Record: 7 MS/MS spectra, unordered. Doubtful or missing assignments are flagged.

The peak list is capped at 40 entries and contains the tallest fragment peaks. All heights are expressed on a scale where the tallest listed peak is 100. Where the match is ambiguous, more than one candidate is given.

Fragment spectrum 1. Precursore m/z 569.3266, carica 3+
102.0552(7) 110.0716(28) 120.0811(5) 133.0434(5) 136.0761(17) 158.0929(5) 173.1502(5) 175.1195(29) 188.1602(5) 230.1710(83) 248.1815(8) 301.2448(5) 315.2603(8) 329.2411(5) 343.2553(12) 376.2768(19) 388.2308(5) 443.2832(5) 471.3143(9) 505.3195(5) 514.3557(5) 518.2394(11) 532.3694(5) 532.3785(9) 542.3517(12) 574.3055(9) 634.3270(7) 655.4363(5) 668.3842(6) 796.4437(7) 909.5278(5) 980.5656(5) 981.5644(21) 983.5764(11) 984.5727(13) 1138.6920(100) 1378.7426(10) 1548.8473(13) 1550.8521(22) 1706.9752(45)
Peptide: (tmt)-VGGVLC(cam)TEEK(tmt)R (90%)
Mods: a TMT 6/10/11-plex tag on the N-terminus, carbamidomethylation on C6 and a TMT 6/10/11-plex tag on K10
Molecular formula: C67[13C]8H130N18[15N]2O22S
Calculated monoisotopic mass: 1704.9598 Da
Precursor mass error: -1.1 ppm
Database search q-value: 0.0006
Neutral mass: 1704.958 Da
Matched peaks: 102.0552 (imm E), 133.0434 (imm C(cam)), 158.0929 (y1-NH3), 175.1195 (y1), 230.1710 (tag ion), 301.2448 (a1), 329.2411 (b1), 443.2832 (b3), 514.3557 (a4), 532.3785 (y2), 542.3517 (b4), 574.3055 (y7-NH3^2), 655.4363 (b5)

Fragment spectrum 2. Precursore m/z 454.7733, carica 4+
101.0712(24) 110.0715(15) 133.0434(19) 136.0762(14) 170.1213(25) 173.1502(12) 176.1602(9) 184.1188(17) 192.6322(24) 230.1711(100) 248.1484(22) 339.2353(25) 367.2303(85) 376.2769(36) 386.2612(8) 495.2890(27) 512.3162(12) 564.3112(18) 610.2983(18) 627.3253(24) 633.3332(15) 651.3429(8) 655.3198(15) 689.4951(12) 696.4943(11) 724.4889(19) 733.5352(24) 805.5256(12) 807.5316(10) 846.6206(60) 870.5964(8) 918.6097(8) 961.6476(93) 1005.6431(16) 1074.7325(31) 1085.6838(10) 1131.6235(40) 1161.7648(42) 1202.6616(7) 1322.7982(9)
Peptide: (tmt)-HQC(cam)SIDLK(tmt)K(tmt) (99%)
Mods: a TMT 6/10/11-plex tag on the N-terminus, carbamidomethylation on C3, a TMT 6/10/11-plex tag on K8 and a TMT 6/10/11-plex tag on K9
Molecular formula: C71[13C]12H141N18[15N]3O21S
Calculated monoisotopic mass: 1815.0645 Da
Precursor mass error: -0.2 ppm
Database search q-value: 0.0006
Neutral mass: 1815.064 Da
Matched peaks: 101.0712 (imm Q), 110.0715 (imm H), 133.0434 (imm C(cam)), 184.1188 (b1^2), 230.1711 (tag ion), 248.1484 (b2^2), 339.2353 (a1), 367.2303 (b1), 376.2769 (y1), 495.2890 (b2), 627.3253 (a3), 655.3198 (b3), 733.5352 (y2), 846.6206 (y3), 961.6476 (y4), 1074.7325 (y5), 1161.7648 (y6)

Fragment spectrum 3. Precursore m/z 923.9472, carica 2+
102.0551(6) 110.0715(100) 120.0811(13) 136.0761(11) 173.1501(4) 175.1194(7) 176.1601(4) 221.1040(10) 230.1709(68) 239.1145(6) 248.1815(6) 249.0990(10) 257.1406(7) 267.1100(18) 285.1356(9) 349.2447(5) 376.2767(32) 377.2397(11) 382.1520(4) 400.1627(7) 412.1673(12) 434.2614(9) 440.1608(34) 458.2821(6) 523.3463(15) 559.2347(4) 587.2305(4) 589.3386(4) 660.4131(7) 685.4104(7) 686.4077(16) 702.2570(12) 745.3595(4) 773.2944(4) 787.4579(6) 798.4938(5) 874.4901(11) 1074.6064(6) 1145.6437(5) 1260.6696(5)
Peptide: (ac)-MEHFDASLSTYFK(tmt) (99%)
Mods: acetylation on the N-terminus and a TMT 6/10/11-plex tag on K13
Molecular formula: C82[13C]4H124N17[15N]O25S
Calculated monoisotopic mass: 1845.8810 Da
Precursor mass error: -0.6 ppm
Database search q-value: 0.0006
Neutral mass: 1845.880 Da
Matched peaks: 102.0551 (imm E), 110.0715 (imm H), 120.0811 (imm F), 136.0761 (imm Y), 230.1709 (tag ion), 239.1145 (internal EH-CO), 249.0990 (internal EH-H2O), 257.1406 (internal HF-CO), 267.1100 (internal EH), 285.1356 (internal HF), 376.2767 (y1), 400.1627 (internal HFD), 412.1673 (a3), 440.1608 (b3), 523.3463 (y2), 559.2347 (a4), 587.2305 (b4), 686.4077 (y3), 702.2570 (b5), 773.2944 (b6), 787.4579 (y4), 874.4901 (y5), 1074.6064 (y7), 1145.6437 (y8), 1260.6696 (y9)

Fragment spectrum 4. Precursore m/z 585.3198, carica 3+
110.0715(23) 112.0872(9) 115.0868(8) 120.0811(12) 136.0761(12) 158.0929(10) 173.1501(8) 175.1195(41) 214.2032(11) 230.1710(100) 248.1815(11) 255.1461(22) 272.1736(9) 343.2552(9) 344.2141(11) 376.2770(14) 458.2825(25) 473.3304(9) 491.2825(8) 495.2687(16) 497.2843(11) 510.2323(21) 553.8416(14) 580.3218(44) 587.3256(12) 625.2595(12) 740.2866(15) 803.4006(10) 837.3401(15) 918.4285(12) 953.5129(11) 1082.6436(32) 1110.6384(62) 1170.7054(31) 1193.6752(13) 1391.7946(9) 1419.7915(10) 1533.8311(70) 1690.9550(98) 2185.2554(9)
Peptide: (tmt)-NFFK(tmt)DM(ox)PQPR (99%)
Mods: a TMT 6/10/11-plex tag on the N-terminus, a TMT 6/10/11-plex tag on K4 and oxidation on M6
Molecular formula: C74[13C]8H126N18[15N]2O20S
Calculated monoisotopic mass: 1752.9387 Da
Precursor mass error: -0.6 ppm
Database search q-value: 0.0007
Neutral mass: 1752.938 Da
Matched peaks: 112.0872 (imm R-NH3), 120.0811 (imm F), 158.0929 (y1-NH3), 175.1195 (y1), 230.1710 (tag ion), 255.1461 (y2-NH3), 272.1736 (y2), 344.2141 (b1), 491.2825 (b2), 497.2843 (y4), 580.3218 (y5-CH4SO), 1082.6436 (a5), 1110.6384 (b5), 1193.6752 (b6-CH4SO)

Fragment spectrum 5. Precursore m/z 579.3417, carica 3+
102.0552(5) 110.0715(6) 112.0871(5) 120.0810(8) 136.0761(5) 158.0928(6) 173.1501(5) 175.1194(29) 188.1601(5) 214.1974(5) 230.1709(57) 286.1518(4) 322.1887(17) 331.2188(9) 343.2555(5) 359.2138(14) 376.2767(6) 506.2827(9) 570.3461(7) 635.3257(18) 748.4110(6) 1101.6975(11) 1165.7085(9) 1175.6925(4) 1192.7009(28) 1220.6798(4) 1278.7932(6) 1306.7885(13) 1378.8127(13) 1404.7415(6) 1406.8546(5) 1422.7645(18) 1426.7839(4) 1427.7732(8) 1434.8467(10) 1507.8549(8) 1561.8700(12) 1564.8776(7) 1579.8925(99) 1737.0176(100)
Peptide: (tmt)-EFELSK(tmt)LQQR (99%)
Mods: a TMT 6/10/11-plex tag on the N-terminus and a TMT 6/10/11-plex tag on K6
Molecular formula: C72[13C]8H132N18[15N]2O22
Calculated monoisotopic mass: 1735.0034 Da
Precursor mass error: -0.1 ppm
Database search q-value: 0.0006
Neutral mass: 1735.003 Da
Matched peaks: 102.0552 (imm E), 112.0871 (imm R-NH3), 120.0810 (imm F), 158.0928 (y1-NH3), 175.1194 (y1), 230.1709 (tag ion), 286.1518 (y2-NH3), 331.2188 (a1), 359.2138 (b1), 506.2827 (b2), 635.3257 (b3), 748.4110 (b4), 1101.6975 (y7), 1192.7009 (b6)

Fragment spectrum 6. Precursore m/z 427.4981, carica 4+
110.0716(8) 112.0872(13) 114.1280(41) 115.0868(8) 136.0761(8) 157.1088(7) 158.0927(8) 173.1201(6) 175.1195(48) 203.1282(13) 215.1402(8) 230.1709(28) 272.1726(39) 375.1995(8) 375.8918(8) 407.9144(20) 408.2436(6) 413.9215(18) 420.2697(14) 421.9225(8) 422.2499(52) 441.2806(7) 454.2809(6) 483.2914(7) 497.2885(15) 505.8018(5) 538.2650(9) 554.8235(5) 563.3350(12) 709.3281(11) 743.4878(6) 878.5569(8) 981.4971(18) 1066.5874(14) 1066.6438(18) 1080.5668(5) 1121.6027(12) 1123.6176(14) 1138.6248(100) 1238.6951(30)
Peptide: (tmt)-HAVK(tmt)GDPQSPGR (60%)
Neutral mass: 1705.963 Da
Matched peaks: 110.0716 (imm H), 112.0872 (imm R-NH3), 157.1088 (y1-H2O), 158.0927 (y1-NH3), 175.1195 (y1), 230.1709 (tag ion), 1066.6438 (b6)

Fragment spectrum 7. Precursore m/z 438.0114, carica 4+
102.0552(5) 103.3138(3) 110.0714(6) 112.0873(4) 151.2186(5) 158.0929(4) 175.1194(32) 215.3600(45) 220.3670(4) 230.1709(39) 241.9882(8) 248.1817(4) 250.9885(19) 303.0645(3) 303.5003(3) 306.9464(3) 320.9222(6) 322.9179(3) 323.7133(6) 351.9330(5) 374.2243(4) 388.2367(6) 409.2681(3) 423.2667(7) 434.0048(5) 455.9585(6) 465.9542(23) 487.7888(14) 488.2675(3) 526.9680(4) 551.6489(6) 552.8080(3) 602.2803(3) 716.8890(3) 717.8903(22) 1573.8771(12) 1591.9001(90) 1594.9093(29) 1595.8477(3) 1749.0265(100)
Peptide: (tmt)-SGNK(tmt)EENK(tmt)R (90%)
Mods: a TMT 6/10/11-plex tag on the N-terminus, a TMT 6/10/11-plex tag on K4 and a TMT 6/10/11-plex tag on K8
Molecular formula: C65[13C]12H132N19[15N]3O23
Calculated monoisotopic mass: 1748.0149 Da
Precursor mass error: +0.9 ppm
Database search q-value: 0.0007
Neutral mass: 1748.016 Da
Matched peaks: 102.0552 (imm E), 112.0873 (imm R-NH3), 158.0929 (y1-NH3), 175.1194 (y1), 230.1709 (tag ion), 323.7133 (y3^2), 374.2243 (b2), 388.2367 (y4^2), 423.2667 (b4^2), 487.7888 (b5^2), 488.2675 (b3), 1749.0265 (prec)

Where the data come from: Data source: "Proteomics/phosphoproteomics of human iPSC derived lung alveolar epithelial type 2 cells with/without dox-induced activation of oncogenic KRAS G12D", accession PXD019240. Biological source: Homo sapiens. Proteins were subjected to digestion with trypsin. The peptides were measured on Q Exactive HF-X. Fragments with a clear isotope pattern were recalculated as singly charged ions.